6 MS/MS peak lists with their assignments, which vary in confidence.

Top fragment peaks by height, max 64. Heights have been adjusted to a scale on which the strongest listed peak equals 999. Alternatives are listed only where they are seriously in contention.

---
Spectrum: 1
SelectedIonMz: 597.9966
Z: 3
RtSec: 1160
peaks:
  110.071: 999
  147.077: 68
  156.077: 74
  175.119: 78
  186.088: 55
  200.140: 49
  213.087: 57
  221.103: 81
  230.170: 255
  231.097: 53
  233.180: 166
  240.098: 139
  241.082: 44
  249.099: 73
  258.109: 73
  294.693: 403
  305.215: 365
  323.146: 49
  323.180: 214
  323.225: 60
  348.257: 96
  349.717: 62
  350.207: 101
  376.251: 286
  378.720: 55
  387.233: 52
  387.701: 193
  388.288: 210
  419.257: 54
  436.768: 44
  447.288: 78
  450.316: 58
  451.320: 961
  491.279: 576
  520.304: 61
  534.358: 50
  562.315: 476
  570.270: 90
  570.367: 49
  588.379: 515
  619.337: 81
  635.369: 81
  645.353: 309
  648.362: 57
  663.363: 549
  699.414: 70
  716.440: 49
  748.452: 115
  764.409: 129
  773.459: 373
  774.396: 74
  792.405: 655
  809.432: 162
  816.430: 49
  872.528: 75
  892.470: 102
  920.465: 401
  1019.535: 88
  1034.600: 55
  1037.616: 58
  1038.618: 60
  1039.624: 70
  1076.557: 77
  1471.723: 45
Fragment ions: imm(H) at 110.07, GQ internal at 186.09, TE-H2O internal at 213.09, TE internal at 231.10, EQ-H2O internal at 240.10, EQ internal at 258.11, y2++ at 294.69, cleaved tag at 305.22, GQH internal at 323.15, a1 at 348.26, y3-NH3++ at 350.21, b1 at 376.25, y4-NH3++ at 378.72, y4++ at 387.23, y5++ at 436.77, y1 at 451.32, b2 at 491.28, b3 at 562.32, y2-H2O at 570.37, y2 at 588.38, a4 at 635.37, b4-H2O at 645.35, b4 at 663.36, y3-NH3 at 699.41, y3 at 716.44, a5 at 764.41, y4 at 773.46, b5-H2O at 774.40, b5 at 792.41, y5 at 872.53, a6 at 892.47, b6 at 920.47, b7 at 1019.54, b8 at 1076.56
ID: (tmtpro)-ADATEQVGQHK(tmtpro) [99%]
Taxon: Homo sapiens

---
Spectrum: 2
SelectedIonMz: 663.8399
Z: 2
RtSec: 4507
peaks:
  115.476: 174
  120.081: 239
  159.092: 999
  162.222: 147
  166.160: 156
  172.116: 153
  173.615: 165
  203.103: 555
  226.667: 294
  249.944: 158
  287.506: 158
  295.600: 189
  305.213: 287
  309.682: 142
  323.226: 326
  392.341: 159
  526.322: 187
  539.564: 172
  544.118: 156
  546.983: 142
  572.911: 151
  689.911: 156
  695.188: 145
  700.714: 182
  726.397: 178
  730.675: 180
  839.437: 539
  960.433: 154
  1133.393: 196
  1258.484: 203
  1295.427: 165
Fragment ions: imm(F) at 120.08, imm(W) at 159.09, y2 at 203.10, cleaved tag at 305.21, b4 at 839.44
ID: (tmtpro)-FSWNVWPS [35%]

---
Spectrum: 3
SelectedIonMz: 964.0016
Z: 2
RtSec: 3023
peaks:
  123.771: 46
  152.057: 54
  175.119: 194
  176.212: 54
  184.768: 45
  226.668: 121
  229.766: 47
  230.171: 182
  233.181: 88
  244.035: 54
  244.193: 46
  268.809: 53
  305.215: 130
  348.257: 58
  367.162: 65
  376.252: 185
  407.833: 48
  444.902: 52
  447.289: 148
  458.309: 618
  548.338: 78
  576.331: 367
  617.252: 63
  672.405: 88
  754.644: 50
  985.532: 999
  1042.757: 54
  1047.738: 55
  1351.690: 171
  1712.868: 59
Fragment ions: y1 at 175.12, cleaved tag at 305.22, a1 at 348.26, PGPD internal at 367.16, b1 at 376.25, b2 at 447.29, y4 at 458.31, a3 at 548.34, b3 at 576.33, y6 at 672.41, y9 at 985.53, y13 at 1351.69
ID: (tmtpro)-AAEPGPDPSEVDGLLR [90%]
Taxon: Homo sapiens

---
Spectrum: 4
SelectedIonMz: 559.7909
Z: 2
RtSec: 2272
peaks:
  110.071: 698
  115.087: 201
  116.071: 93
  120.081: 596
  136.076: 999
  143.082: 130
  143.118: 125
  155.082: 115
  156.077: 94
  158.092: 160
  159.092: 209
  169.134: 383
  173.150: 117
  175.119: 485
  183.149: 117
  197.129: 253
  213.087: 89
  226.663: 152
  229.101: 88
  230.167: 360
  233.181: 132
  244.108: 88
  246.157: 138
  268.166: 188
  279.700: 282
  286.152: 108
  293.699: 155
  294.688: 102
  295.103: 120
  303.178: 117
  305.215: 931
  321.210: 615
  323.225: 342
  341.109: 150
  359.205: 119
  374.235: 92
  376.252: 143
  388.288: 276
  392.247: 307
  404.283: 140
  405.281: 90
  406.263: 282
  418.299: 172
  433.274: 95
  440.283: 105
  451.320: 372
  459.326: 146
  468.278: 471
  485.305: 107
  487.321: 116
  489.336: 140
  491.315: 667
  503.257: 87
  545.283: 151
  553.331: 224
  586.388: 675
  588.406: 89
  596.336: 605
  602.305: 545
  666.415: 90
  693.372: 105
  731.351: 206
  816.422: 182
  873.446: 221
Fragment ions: -
ID: unidentified

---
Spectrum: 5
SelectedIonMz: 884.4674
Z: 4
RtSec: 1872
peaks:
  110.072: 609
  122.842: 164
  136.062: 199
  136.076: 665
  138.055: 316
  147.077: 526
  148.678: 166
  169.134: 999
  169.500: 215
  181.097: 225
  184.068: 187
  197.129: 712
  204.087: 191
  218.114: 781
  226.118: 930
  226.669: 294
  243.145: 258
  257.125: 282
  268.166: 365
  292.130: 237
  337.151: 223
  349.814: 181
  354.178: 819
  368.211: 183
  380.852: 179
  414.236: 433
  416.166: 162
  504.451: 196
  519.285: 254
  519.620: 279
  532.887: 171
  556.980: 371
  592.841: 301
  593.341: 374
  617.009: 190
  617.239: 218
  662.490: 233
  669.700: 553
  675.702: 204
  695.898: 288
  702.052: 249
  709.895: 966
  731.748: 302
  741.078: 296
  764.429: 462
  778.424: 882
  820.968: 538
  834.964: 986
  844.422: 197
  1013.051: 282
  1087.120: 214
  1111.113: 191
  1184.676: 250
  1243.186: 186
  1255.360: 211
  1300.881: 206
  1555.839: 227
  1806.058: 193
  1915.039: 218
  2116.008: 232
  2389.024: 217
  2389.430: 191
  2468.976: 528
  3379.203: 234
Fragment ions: imm(H) at 110.07, imm(Y) at 136.08, y1 at 147.08, y2 at 218.11, APV internal at 268.17, QQP internal at 354.18, y4 at 414.24, b10+++ at 519.29, b10+++ 13C at 519.62, b11+++ at 556.98, b7++ at 592.84, b7++ 13C at 593.34, b15+++ at 675.70, b9++ at 709.90, b17+++ at 741.08, b10++ at 778.42, b11++ at 834.96, b15++ at 1013.05, b17++ at 1111.11, b7 at 1184.68, b10 at 1555.84
ID: (tmtpro)-RPLEQQQPHHIPTSAPVYQQPQQQPVAQ [90%]
Taxon: Homo sapiens

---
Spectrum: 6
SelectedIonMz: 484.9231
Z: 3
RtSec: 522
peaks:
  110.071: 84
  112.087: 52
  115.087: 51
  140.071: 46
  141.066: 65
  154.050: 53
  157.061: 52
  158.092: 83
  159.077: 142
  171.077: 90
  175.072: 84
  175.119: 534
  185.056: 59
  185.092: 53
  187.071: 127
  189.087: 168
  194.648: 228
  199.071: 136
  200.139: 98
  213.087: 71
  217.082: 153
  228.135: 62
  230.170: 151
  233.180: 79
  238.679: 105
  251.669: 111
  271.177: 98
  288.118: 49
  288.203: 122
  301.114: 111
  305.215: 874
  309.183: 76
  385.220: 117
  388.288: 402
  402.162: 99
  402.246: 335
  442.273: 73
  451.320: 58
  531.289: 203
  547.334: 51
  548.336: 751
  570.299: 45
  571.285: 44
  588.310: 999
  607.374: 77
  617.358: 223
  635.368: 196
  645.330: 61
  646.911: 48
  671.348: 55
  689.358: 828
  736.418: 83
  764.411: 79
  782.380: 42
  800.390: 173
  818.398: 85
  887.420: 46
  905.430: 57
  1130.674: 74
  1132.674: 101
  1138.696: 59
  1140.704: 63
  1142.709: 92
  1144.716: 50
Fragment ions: imm(R-NH3) at 112.09, TG-H2O internal at 141.07, y1-NH3 at 158.09, TG internal at 159.08, y1 at 175.12, GE internal at 187.07, SE-CO internal at 189.09, SE-H2O internal at 199.07, NI-CO internal at 200.14, SE internal at 217.08, NI internal at 228.14, y2-NH3 at 271.18, ETG internal at 288.12, y2 at 288.20, GEN internal at 301.11, cleaved tag at 305.22, b3-H2O++ at 309.18, y3-NH3 at 385.22, TGEN internal at 402.16, y3 at 402.25, y4 at 531.29, b2 at 548.34, y5-H2O at 570.30, y5-NH3 at 571.29, y5 at 588.31, a3 at 607.37, b3-H2O at 617.36, b3 at 635.37, y6-H2O at 671.35, y6 at 689.36, a4 at 736.42, b4 at 764.41, y7-H2O at 800.39, y7 at 818.40, y8-H2O at 887.42, y8 at 905.43
ID: K(tmtpro)DSETGENIR [95%]; else (tmtpro)-KDSETGENIR [5%]
Taxon: Homo sapiens

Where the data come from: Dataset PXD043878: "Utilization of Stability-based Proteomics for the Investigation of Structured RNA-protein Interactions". The sample derives from Homo sapiens. Conditions of this sample: strain: LNCaP; material: nuclear lysate. Protease: trypsin. Fragment spectra were generated by HCD and measured on Orbitrap Exploris 480.